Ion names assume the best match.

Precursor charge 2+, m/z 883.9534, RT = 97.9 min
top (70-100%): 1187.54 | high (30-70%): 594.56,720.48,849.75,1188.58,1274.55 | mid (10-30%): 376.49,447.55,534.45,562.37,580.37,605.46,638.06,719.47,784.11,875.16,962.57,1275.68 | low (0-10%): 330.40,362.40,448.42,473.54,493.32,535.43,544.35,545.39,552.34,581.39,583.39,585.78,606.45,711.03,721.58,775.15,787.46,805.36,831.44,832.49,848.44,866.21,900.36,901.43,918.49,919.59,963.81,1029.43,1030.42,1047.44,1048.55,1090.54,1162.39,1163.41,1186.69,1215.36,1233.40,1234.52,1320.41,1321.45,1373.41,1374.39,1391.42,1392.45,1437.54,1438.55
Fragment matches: 376.49 -> y1; 447.55 -> y2; 534.45 -> y3; 605.46 -> y4; 720.48 -> y5; 849.75 -> y6; 962.57 -> y7; 1090.54 -> y8; 1187.54 -> y9; 594.56 -> y9^2; 1274.55 -> y10; 638.06 -> y10^2; 719.47 -> y11^2; 784.11 -> y12^2; 330.40 -> b3; 493.32 -> b4; 580.37 -> b5; 805.36 -> b7; 918.49 -> b8; 1047.44 -> b9; 832.49 -> y6-NH3; 562.37 -> b5-H2O; 787.46 -> b7-H2O; 1029.43 -> b9-H2O; 552.34 -> a5; 875.16 -> precursor-H2O^2; 448.42 -> y2 isotope; 535.43 -> y3 isotope; 581.39 -> b5 isotope; 606.45 -> y4 isotope; 721.58 -> y5 isotope; 919.59 -> b8 isotope; 1048.55 -> b9 isotope; 1188.58 -> y9 isotope; 1275.68 -> y10 isotope
Call: SIEYSPQLEDASAK(+229.16)
Certainty: very strong, 99%
Modified residues: a TMT 6/10/11-plex tag on K14; Monoisotopic mass: 1765.8937 Da; Share of listed intensity explained: 84%; From protein: Basement membrane-specific heparan sulfate proteoglycan core protein (Hspg2, Q05793); Protein positions: 93-106; Neutral mass: 1765.892 Da; Order taken from the database: S1-I2

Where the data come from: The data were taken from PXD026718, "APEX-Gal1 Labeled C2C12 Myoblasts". The sample under study is from Mus musculus. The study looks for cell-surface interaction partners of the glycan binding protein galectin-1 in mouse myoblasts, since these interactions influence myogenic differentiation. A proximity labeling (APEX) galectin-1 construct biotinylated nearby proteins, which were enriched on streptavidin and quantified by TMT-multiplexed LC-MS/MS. Experimental condition: strain: C2C12; material: myoblast cells; treatment: APEX-galectin-1 proximity labeling; extract: streptavidin enrichment of biotinylated proteins. The protease here was trypsin. The mass spectrometer used was Orbitrap Fusion, with CID as the fragmentation method. Fragment m/z values are accurate only to about 0.5.